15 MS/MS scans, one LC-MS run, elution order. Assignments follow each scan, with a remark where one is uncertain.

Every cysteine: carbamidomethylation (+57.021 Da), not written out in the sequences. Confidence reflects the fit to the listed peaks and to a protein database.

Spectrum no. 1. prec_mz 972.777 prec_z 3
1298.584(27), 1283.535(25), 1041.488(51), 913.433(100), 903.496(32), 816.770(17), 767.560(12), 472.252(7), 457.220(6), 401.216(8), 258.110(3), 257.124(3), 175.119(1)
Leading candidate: KTEEEGSDAQTAEQIQEQPQSEAPER via the M+1 peak
Estimated confidence: 60%
Could also be: none close
Measured neutral mass: 2915.309 Da (M+1 peak)
Peak labels:
y1 +R 175.119
y3 +PE 401.216
y4 +A 472.252
y8 913.433
y8++ 457.220
y9 +Q 1041.488
y11 +QE 1298.584
int. EQ 258.110

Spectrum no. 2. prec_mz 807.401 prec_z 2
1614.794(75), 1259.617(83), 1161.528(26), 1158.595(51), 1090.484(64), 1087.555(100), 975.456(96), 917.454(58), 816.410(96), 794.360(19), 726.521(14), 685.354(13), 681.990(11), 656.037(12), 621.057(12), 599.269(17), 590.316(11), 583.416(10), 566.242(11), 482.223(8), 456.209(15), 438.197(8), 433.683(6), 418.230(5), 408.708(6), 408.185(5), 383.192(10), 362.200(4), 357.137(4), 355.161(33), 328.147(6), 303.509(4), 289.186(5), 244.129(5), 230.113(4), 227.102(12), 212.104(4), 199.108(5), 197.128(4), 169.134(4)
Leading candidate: PEQTAGITPETAEAAK
Estimated confidence: 99%
Could also be: none close
Monoisotopic mass: 1612.7944 Da; Protein match: Uncharacterized protein (CHLRE_10g418450v5, A0A2K3D902); Measured neutral mass: 1612.787 Da; Residues the ladder does not order: P1-E2, G6-I7, P9-E10, T11-A12, A14-K16
Peak labels:
y3 +AAK 289.186
y4 +E 418.230
y6 +TA 590.316
y8 +PE 816.410
y8++ 408.708
y9 +T 917.454
y11 +GI 1087.555
y12 +A 1158.595
b2 +PE 227.102
b3 +Q 355.161
b4 +T 456.209
y14-H2O++ 685.354
b4-H2O 438.197
a2 199.108
int. QT-H2O 212.104
int. QT 230.113
int. PETAEA 599.269

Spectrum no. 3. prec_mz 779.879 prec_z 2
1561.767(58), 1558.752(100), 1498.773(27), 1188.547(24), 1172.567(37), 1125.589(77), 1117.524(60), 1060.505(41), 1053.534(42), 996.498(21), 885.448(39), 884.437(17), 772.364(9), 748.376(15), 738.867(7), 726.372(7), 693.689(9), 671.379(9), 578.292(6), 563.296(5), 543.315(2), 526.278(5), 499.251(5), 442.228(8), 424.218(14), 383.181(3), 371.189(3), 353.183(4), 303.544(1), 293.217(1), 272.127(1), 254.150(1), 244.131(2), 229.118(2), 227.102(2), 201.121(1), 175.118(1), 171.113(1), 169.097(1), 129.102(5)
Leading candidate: [Formyl]-VDKAGPGDNVGM[Oxidation]NIK
Estimated confidence: 30%
Could also be: none close
Measured neutral mass: 1557.743 Da
Peak labels:
y5 578.292
y10 1060.505
y11 +G 1117.524
y12 +A 1188.547
b3 +[Formyl]-VDK 371.189
b4 +A 442.228
b5 +G 499.251
y1-H2O 129.102
y10-CH4SO 996.498
b3-H2O 353.183
b4-H2O 424.218
prec 1558.752

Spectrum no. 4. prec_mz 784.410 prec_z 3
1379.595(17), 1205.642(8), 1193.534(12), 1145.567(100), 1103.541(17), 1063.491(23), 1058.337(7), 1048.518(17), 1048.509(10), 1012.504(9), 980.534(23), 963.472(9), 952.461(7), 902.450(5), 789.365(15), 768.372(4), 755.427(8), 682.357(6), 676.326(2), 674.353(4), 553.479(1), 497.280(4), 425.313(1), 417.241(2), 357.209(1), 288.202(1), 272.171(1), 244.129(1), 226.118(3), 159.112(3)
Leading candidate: LVLDKADPQPQPPGPDGQPGAPR via the M+1 peak
Estimated confidence: 90%
Could also be: none close
Monoisotopic mass: 2349.2077 Da; Protein match: CCR4-NOT transcription complex subunit 1 (CHLRE_14g632950v5, A0A2K3CYY3); Measured neutral mass: 2350.208 Da (M+1 peak); Residues the ladder does not order: L1-D7, P8-Q9, P10-Q11, P13-D16, G17-Q18, P19-A21, P22-R23
Peak labels:
y2 +PR 272.171
y5 +PGA 497.280
y7 +GQ 682.357
y11 1048.518
y12 +P 1145.567
b7 755.427
b9 +PQ 980.534
b11 +PQ 1205.642
int. PQ 226.118
int. DK 244.129
int. LDK 357.209

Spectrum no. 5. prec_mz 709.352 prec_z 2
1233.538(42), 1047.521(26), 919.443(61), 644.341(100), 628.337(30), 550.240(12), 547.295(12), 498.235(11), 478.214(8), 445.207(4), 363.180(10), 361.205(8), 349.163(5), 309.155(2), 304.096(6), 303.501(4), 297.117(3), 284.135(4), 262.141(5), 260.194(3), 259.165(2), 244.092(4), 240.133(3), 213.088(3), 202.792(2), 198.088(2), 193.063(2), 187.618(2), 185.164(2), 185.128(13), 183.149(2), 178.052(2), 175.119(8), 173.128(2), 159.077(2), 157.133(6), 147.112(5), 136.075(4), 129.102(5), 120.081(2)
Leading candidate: IAADGASSTPWVDK
Estimated confidence: 99%
Could also be: none close
Monoisotopic mass: 1416.6885 Da; Protein match: Granulins domain-containing protein (CHLRE_05g247851v5, A8I5R9); Measured neutral mass: 1416.689 Da; Residues the ladder does not order: I1-A2, A3-D4, G5-A6, S7-T9
Peak labels:
y1 +K 147.112
y2 +D 262.141
y3 +V 361.205
y4 +W 547.295
y5 +P 644.341
y8 +SST 919.443
y10 +GA 1047.521
b2 +IA 185.128
y1-H2O 129.102
a2 157.133
int. AS 159.077
int. ADG 244.092
int. PWVD 498.235

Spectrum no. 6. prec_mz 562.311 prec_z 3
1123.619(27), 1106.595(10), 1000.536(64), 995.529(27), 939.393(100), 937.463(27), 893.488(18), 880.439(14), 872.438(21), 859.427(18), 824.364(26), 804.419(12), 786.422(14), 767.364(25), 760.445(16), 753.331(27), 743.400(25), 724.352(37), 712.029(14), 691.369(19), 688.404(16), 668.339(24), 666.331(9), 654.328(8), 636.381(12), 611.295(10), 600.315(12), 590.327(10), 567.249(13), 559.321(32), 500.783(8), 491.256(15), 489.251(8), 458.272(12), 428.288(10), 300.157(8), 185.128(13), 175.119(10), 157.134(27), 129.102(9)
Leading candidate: ALSALEVKEGEEPLAK via the M+1 peak
Estimated confidence: 90%
Could also be: none close
Monoisotopic mass: 1682.9091 Da; Protein match: USP domain-containing protein (CHLRE_12g508250v5, A0A2K3D2Q9); Measured neutral mass: 1683.911 Da (M+1 peak); Residues the ladder does not order: A1-L2, S3-V7, G10-E12, P13-K16
Peak labels:
y4 428.288
y7 +GEE 743.400
y8 +E 872.438
y9 +K 1000.536
b2 +AL 185.128
y1-H2O 129.102
b13-H2O++ 668.339
a2 157.134

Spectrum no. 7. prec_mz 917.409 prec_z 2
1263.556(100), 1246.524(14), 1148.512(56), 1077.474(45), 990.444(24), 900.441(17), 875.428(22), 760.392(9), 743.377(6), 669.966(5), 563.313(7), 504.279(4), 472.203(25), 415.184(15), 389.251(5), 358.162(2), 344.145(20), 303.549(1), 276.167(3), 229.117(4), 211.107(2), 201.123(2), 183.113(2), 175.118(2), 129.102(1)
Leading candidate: [Formyl]-SIDAGVDASDDQQDITR
Estimated confidence: 90%
Could also be: none close
Monoisotopic mass: 1832.8024 Da; Measured neutral mass: 1832.803 Da; Residues the ladder does not order: S1-I2
Peak labels:
y1 +R 175.118
y2 +T 276.167
y3 +I 389.251
y4 +D 504.279
y6 +QQ 760.392
y7 +D 875.428
y8 +D 990.444
y9 +S 1077.474
y10 +A 1148.512
y11 +D 1263.556
b2 +[Formyl]-SI 229.117
b3 +D 344.145
b4 +A 415.184
b5 +G 472.203
y6-NH3 743.377
y11-NH3 1246.524
b2-H2O 211.107
a2 201.123

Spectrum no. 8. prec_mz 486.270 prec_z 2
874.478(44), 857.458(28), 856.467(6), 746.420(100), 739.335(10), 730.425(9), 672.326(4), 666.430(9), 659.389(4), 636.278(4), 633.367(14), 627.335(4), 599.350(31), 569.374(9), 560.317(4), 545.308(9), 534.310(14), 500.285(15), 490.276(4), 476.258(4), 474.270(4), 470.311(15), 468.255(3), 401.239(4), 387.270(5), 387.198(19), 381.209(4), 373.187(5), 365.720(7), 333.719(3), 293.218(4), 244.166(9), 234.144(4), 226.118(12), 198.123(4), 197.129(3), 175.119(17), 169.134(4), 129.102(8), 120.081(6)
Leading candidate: PQFVLPDR
Estimated confidence: 99%
Could also be: none close
Monoisotopic mass: 970.5236 Da; Protein match: Malate synthase (MS1, Q6X898); Measured neutral mass: 970.525 Da; Residues the ladder does not order: P6-D7
Peak labels:
y1 +R 175.119
y3 +PD 387.198
y4 +L 500.285
y5 +V 599.350
y6 +F 746.420
y7 +Q 874.478
b2 +PQ 226.118
b3 +F 373.187
y7-H2O 856.467
y7-NH3 857.458
a2 198.123
immonium F 120.081

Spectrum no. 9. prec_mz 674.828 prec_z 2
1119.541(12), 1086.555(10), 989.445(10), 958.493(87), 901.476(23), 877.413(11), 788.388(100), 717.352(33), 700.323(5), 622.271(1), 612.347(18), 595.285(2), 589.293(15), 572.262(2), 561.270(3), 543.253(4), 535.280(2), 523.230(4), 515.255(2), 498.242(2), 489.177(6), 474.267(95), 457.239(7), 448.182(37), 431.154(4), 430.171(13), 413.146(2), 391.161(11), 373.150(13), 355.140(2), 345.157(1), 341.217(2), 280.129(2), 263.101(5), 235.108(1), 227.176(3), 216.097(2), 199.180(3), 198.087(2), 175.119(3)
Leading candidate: [Formyl]-FSQGLAQDPTTR
Estimated confidence: 85%
Could also be: none close
Monoisotopic mass: 1347.6419 Da; Protein match: Photosystem I P700 chlorophyll a apoprotein A2 (psaB, P09144); Measured neutral mass: 1347.641 Da; Residues the ladder does not order: F1-S2, P9-T11
Peak labels:
y1 +R 175.119
y4 +PTT 474.267
y5 +D 589.293
y6 +Q 717.352
y7 +A 788.388
y8 +L 901.476
y9 +G 958.493
y10 +Q 1086.555
b2 +[Formyl]-FS 263.101
b3 +Q 391.161
b4 +G 448.182
b5 +L 561.270
y4-NH3 457.239
y5-NH3 572.262
y6-NH3 700.323
b3-H2O 373.150
b4-H2O 430.171
b4-NH3 431.154
b5-H2O 543.253
a2 235.108
int. SQ-H2O 198.087
int. SQ 216.097

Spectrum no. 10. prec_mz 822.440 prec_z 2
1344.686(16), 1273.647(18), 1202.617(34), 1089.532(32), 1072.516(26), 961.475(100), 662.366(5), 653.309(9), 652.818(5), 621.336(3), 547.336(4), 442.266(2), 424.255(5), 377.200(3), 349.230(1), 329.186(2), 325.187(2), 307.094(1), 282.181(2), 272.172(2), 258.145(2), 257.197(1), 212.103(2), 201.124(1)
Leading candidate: ISVAALQPSDDFKPR
Estimated confidence: 99%
Could also be: none close
Monoisotopic mass: 1642.8679 Da; Protein match: Glycine cleavage system P protein (CHLRE_12g534800v5, A8IVM9); Measured neutral mass: 1642.865 Da; Residues the ladder does not order: I1-S2, P8-D10, F12-K13, P14-R15
Peak labels:
y2 +PR 272.172
y4 +FK 547.336
y5 +D 662.366
y8 +PSD 961.475
y9 +Q 1089.532
y10 +L 1202.617
y11 +A 1273.647
y12 +A 1344.686
b2 +IS 201.124
b5 +VAA 442.266
y9-NH3 1072.516
b3-H2O 282.181
b5-H2O 424.255
int. SVA 258.145

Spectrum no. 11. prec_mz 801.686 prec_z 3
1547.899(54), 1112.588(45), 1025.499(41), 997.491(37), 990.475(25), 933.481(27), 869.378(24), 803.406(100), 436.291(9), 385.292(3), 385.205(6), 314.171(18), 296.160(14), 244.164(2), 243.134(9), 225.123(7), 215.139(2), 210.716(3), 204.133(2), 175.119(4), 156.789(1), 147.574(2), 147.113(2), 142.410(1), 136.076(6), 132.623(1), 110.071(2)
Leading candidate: [Formyl]-LTAAGEYGYYCEPHQGAGM[Oxidation]VGK
Estimated confidence: 40%
Could also be: none close
Measured neutral mass: 2402.036 Da
Peak labels:
y1 +K 147.113
y2 +G 204.133
y10 997.491
b2 +[Formyl]-LT 243.134
b3 +A 314.171
b4 +A 385.205
b2-H2O 225.123
b3-H2O 296.160
a2 215.139
immonium H 110.071
immonium Y 136.076

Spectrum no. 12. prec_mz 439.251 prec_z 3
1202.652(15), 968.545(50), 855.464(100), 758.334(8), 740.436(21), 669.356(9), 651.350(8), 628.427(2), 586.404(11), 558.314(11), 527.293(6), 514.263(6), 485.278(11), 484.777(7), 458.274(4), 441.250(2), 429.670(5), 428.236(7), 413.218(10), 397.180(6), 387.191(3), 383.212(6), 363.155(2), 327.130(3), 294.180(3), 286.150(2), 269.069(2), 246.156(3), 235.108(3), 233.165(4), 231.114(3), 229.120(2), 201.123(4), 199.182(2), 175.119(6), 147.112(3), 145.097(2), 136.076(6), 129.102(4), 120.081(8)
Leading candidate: ISFIDGD[Dehydrated]KGILR
Estimated confidence: 85%
Could also be: none close
Monoisotopic mass: 1314.7296 Da; Protein match: Citrate synthase (CHLRE_03g149100v5, A0A2K3DVJ7); Measured neutral mass: 1314.731 Da; Residues the ladder does not order: G6-D7, K8-L11
Peak labels:
y1 +R 175.119
y5 586.404
y7 +GD[Dehydrated] 740.436
y8 +D 855.464
y8++ 428.236
y9 +I 968.545
y9++ 484.777
y10++ +F 558.314
y11 +S 1202.652
b2 +IS 201.123
int. SF 235.108
immonium F 120.081

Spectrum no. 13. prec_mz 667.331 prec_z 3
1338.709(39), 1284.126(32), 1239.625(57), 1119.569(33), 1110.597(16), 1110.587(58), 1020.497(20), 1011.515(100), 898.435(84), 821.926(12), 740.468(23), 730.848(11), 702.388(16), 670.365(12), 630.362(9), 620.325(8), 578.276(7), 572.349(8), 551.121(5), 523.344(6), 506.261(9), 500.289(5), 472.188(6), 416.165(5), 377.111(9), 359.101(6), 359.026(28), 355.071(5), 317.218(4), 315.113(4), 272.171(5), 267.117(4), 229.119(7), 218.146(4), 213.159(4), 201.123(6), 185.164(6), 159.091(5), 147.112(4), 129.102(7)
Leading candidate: ATCDTIVEVLN[Ammonia-loss]GGDATKPR
Estimated confidence: 35%
Could also be: none close
Measured neutral mass: 1998.971 Da
Peak labels:
y2 +PR 272.171
y5 +ATK 572.349
y9 898.435
y10 +L 1011.515
y10++ 506.261
y11 +V 1110.587
y12 +E 1239.625
y12++ 620.325
y13 +V 1338.709
b3-H2O 315.113
int. IV-CO 185.164
int. VE-CO 201.123
int. IV 213.159
int. VE 229.119
int. TCD-H2O 359.101
int. TCD 377.111

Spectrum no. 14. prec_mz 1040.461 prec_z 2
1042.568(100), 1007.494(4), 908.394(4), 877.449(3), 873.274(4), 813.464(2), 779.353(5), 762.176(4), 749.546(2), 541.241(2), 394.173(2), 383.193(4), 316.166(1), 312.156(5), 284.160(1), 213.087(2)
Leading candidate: [Formyl]-SPVAEPFAMDVESQSSDGAK
Estimated confidence: 40%
Could also be: none close
Measured neutral mass: 2078.907 Da
Peak labels:
y8 779.353
y9 +E 908.394
b2 +[Formyl]-SP 213.087
b3 +V 312.156
b4 +A 383.193
a3 284.160

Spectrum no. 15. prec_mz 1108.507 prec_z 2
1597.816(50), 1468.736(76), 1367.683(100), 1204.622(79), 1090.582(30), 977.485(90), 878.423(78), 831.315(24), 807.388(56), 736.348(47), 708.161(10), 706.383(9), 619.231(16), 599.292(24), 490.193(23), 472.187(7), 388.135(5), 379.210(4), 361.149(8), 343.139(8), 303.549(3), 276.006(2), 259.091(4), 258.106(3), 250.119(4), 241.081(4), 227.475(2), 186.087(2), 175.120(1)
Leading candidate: [Formyl]-FGQEEETYNIVAAHGYFGR
Estimated confidence: 85%
Could also be: none close
Monoisotopic mass: 2214.9970 Da; Protein match: Photosystem II protein D1 (psbA, P07753); Measured neutral mass: 2214.999 Da; Residues the ladder does not order: F1-Q3, G15-Y16, F17-G18
Peak labels:
y1 +R 175.120
y3 +FG 379.210
y5 +GY 599.292
y6 +H 736.348
y7 +A 807.388
y8 +A 878.423
y9 +V 977.485
y10 +I 1090.582
y11 +N 1204.622
y12 +Y 1367.683
y13 +T 1468.736
b3 +[Formyl]-FGQ 361.149
b4 +E 490.193
b5 +E 619.231
b3-H2O 343.139
b4-H2O 472.187
b7-H2O 831.315
int. GQ 186.087
int. EE-H2O 241.081
int. QE 258.106
int. EE 259.091
int. EEE 388.135

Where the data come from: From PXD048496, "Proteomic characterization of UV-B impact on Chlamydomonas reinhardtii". The biological source of the sample is Chlamydomonas reinhardtii. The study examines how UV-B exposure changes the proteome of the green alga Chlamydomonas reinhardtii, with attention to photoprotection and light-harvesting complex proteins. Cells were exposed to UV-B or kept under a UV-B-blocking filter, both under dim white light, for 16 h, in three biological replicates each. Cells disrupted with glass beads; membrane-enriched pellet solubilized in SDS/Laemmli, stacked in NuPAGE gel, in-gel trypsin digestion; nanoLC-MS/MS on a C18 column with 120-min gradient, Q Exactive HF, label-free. Proteolysis: trypsin. Spectra from Q Exactive HF.